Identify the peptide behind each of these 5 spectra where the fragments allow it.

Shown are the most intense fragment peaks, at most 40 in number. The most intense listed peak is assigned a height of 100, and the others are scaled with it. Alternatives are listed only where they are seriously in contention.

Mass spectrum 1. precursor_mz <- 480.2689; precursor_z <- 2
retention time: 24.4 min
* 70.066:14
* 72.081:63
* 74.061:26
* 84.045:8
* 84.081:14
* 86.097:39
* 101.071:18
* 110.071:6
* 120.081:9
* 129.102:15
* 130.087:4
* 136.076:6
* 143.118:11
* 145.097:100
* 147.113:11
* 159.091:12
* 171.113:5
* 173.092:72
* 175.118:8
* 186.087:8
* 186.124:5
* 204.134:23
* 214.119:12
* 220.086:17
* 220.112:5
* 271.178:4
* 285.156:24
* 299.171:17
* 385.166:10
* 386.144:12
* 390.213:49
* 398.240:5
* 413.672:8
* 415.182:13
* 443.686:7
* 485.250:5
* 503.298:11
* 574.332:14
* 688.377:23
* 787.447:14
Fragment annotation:
* 147.113 = y1 +K
* 204.134 = y2 +G
* 390.213 = y3 +W
* 503.298 = y4 +L
* 574.332 = y5 +A
* 688.377 = y6 +N
* 787.447 = y7 +V
* 173.092 = b2 +TA
* 129.102 = y1-H2O
* 130.087 = y1-NH3
* 186.124 = y2-H2O
* 74.061 = a1
* 145.097 = a2
* 143.118 = internal-AV-CO
* 171.113 = internal-AV
* 186.087 = internal-NA
* 214.119 = internal-VN
* 285.156 = internal-AVN
* 299.171 = internal-NAL
* 398.240 = internal-VNAL
* 485.250 = internal-NALW
* 72.081 = immonium V
* 84.081 = immonium K-NH3
* 86.097 = immonium L/I
* 159.091 = immonium W
Assignment: TAVNALWGK (confident, 99%)
Observed mass: 958.523 Da

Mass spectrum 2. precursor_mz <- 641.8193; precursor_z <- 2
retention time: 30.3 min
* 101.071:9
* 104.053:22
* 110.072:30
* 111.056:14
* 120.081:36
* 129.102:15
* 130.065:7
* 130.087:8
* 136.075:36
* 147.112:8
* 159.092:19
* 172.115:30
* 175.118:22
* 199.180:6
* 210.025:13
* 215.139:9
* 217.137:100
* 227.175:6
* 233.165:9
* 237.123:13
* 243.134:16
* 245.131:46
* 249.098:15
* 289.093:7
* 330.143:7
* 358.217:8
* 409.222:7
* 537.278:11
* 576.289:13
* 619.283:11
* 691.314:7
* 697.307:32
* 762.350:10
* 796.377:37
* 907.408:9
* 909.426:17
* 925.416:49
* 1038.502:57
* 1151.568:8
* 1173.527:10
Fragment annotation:
* 175.118 = y1 +R
* 409.222 = y3 +FS
* 537.278 = y4 +Q
* 697.307 = y5 +C[Carbamidomethyl]
* 796.377 = y6 +V
* 925.416 = y7 +E
* 1038.502 = y8 +L
* 1151.568 = y9 +L
* 576.289 = y9^2
* 245.131 = b2 +ML
* 358.217 = b3 +L
* 907.408 = y7-H2O
* 217.137 = a2
* 199.180 = internal-LL-CO
* 215.139 = internal-LE-CO
* 227.175 = internal-LL
* 243.134 = internal-LE
* 289.093 = internal-C[Carbamidomethyl]Q
* 101.071 = immonium Q
* 104.053 = immonium M
* 120.081 = immonium F
Assignment: MLLEVC[Carbamidomethyl]QFSR (confident, 99%)
Observed mass: 1281.624 Da

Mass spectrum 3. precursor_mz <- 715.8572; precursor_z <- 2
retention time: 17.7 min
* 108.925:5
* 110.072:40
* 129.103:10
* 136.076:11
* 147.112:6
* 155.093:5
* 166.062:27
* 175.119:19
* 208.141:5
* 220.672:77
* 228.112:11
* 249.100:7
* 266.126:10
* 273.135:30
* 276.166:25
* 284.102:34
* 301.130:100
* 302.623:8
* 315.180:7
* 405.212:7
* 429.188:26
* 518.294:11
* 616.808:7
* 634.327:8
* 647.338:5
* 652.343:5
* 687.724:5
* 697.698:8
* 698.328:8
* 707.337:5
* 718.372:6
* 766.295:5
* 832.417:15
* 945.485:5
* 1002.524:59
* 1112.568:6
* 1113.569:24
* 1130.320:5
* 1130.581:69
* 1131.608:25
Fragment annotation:
* 175.119 = y1 +R
* 276.166 = y2 +T
* 405.212 = y3 +E
* 518.294 = y4 +I
* 647.338 = y5 +E
* 718.372 = y6 +A
* 832.417 = y7 +N
* 1002.524 = y9 +GI
* 1130.581 = y10 +Q
* 634.327 = y11^2 +H
* 301.130 = b2 +YH
* 429.188 = b3 +Q
* 1112.568 = y10-H2O
* 273.135 = a2
* 707.337 = precursor-NH3^2
* 266.126 = internal-HQ
* 110.072 = immonium H
* 136.076 = immonium Y
Assignment: YHQGINAEIETR (confident, 99%)
Observed mass: 1429.700 Da

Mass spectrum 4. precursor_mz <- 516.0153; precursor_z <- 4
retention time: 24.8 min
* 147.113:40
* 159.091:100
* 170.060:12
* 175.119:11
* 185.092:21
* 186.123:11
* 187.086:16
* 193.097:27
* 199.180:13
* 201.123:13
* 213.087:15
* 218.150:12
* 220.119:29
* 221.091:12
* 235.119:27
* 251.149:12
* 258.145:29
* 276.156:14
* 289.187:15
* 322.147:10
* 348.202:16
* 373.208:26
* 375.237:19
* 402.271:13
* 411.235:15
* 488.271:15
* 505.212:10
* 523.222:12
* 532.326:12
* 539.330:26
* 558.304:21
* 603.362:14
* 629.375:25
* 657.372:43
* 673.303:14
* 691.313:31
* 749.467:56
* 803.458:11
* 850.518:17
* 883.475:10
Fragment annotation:
* 147.113 = y1 +K
* 218.150 = y2 +A
* 289.187 = y3 +A
* 402.271 = y4 +I
* 539.330 = y5 +H
* 749.467 = y7 +PL
* 375.237 = y7^2
* 850.518 = y8 +T
* 523.222 = b6
* 691.313 = b8 +PA
* 201.123 = y2-NH3
* 505.212 = b6-H2O
* 673.303 = b8-H2O
* 185.092 = internal-SP
* 193.097 = internal-GY-CO
* 221.091 = internal-GY
* 235.119 = internal-PH
* 251.149 = internal-LH
* 348.202 = internal-PLH
* 532.326 = internal-PLHIA
* 603.362 = internal-PLHIAA
* 159.091 = immonium W
Assignment: GGSPHSPAWNGYTPLHIAAK (fairly confident, 90%)
Observed mass: 2060.032 Da

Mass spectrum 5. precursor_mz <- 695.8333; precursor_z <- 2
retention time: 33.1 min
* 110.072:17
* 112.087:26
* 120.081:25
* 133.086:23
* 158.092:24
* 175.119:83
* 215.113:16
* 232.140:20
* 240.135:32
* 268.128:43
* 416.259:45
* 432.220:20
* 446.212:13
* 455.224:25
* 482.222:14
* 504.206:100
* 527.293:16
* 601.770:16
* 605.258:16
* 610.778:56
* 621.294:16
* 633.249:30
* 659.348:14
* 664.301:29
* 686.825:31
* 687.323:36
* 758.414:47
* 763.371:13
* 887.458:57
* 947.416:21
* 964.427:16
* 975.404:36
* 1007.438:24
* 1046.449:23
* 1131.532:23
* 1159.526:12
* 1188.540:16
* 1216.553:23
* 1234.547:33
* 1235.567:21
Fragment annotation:
* 175.119 = y1 +R
* 232.140 = y2 +G
* 416.259 = y4 +AL
* 659.348 = y6 +NE
* 975.404 = b9
* 1046.449 = b10 +A
* 1159.526 = b11 +L
* 1216.553 = b12 +G
* 158.092 = y1-NH3
* 215.113 = y2-NH3
* 527.293 = y5-H2O
* 1131.532 = a11
* 686.825 = precursor-H2O^2
* 687.323 = precursor-NH3^2
* 110.072 = immonium H
* 112.087 = immonium R-NH3
Assignment: YVAGM[Oxidation]HGNEALGR (tentative, 50%)
Observed mass: 1389.652 Da

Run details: The peptides result from digestion with trypsin. Acquired on Q Exactive HF with HCD.